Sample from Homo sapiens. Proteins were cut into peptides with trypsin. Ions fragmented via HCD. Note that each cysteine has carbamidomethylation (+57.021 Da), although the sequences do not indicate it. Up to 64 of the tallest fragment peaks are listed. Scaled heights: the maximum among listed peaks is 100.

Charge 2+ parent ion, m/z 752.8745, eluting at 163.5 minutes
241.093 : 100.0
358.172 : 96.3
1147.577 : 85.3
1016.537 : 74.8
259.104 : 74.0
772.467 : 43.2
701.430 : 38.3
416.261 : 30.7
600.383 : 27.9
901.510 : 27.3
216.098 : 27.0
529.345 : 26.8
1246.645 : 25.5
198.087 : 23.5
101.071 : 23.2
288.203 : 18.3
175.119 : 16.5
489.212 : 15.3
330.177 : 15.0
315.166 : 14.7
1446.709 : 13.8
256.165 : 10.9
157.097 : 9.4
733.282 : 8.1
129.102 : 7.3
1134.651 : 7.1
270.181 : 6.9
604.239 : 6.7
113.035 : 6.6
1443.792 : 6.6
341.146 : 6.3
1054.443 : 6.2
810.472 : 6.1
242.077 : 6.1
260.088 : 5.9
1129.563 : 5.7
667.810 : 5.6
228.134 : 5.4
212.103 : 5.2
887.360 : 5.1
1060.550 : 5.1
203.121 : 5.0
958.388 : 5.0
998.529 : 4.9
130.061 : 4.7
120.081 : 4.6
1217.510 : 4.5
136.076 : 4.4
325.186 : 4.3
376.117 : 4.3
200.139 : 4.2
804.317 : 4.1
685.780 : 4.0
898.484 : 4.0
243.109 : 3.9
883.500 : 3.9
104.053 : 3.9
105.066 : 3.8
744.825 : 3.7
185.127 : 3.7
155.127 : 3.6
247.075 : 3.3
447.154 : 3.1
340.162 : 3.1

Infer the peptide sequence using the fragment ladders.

Precursor record: m/z 752.8745 | charge 2+ | neutral mass 1503.734 Da.

Start at 19.018 (water plus a proton) and follow the y series from the C-terminus:
y1 175.119: +156.101 = R
y2 288.203: +113.084 = L/I
y3 416.261: +128.058 = Q
y4 529.345: +113.084 = L/I
y5 600.383: +71.038 = A
y6 701.430: +101.047 = T
y7 772.467: +71.037 = A
y8 901.510: +129.043 = E
y9 1016.537: +115.027 = D
y10 1147.577: +131.040 = M
y11 1246.645: +99.068 = V
Mass difference, last y ion to MH+: 258.10 = a mass that would fit E + E

Beginning at a proton (1.007), read the b ions from the N-terminus:
b2 259.104: +258.097 = a mass that would fit E + E
b3 358.172: +99.068 = V
b4 489.212: +131.040 = M
b5 604.239: +115.027 = D
b6 733.282: +129.043 = E
b7 804.317: +71.035 = A

That gives {258.097}VMDEATALQLR; these steps do not settle the rest. Each L may be isoleucine.

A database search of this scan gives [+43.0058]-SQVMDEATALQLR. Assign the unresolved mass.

[+43.0058]-SQ weighs 258.096, for the gap of 258.097.
Its calculated mass is 1503.735 Da, and the precursor gives 1503.734.

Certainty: 99%
Fragment matches: b2-H2O+ (241.093), b3+ (358.172), y10+ (1147.577), y9+ (1016.537), b2+ (259.104), y7+ (772.467), y6+ (701.430), y3+ (416.261), y5+ (600.383), y8+ (901.510), y4+ (529.345), y11+ (1246.645), Q immonium (101.071), y2+ (288.203), y1+ (175.119), b4+ (489.212), a3+ (330.177), b6+ (733.282), b5+ (604.239), b3-NH3+ (341.146), b2-NH3+ (242.077), y10-H2O+ (1129.563), int(QV) (228.134), b8-H2O+ (887.360), b9-H2O+ (958.388), y9-H2O+ (998.529), int(MDE) (376.117), int(QV-CO) (200.139), b7+ (804.317), y8-H2O+ (883.500), M immonium (104.053), int(AL) (185.127), int(MD) (247.075), int(MDEA) (447.154), b3-H2O+ (340.162)